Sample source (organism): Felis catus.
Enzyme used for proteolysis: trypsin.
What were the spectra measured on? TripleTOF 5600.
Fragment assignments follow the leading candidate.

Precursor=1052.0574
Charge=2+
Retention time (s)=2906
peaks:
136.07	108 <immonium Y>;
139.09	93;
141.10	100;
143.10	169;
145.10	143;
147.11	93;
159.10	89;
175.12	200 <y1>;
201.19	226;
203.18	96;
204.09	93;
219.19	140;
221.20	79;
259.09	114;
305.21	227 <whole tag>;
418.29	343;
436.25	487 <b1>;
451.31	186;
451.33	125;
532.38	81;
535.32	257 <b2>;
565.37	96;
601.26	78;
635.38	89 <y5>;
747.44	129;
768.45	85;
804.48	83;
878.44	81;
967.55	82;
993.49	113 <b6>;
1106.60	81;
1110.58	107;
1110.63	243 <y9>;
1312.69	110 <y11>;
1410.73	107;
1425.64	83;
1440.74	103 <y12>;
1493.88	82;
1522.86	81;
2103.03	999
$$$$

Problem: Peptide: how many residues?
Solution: 15 amino acid residues.

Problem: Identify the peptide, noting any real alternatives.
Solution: (itraq8)-MVQQSDLAQYVTFLR, 0.99